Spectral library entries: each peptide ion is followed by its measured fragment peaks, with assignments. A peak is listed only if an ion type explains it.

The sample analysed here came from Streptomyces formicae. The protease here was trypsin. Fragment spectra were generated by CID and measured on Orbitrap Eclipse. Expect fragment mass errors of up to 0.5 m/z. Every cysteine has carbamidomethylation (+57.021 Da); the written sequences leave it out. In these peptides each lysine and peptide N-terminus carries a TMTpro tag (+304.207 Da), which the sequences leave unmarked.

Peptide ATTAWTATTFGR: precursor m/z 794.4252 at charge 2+
  (376.26,26) [b1]
  (477.28,15) [b2]
  (578.30,21) [b3]
  (649.37,36) [b4]
  (652.32,13) [y6]
  (753.37,28) [y7]
  (785.35,93) [p-H2O^2]
  (835.43,19) [b5]
  (936.46,10) [b6]
  (939.43,36) [y8]
  (989.59,12) [b7-H2O]
  (1007.58,20) [b7]
  (1010.52,37) [y9]
  (1108.57,12) [b8]
  (1111.47,30) [y10]
  (1112.48,6) [y10 13C]
  (1191.67,10) [b9-H2O]
  (1209.50,7) [b9]
  (1212.63,100) [y11]
  (1213.50,9) [y11 13C]
  (1338.61,7) [b10-H2O]
  (1413.65,8) [b11]
Estimated probability: 99%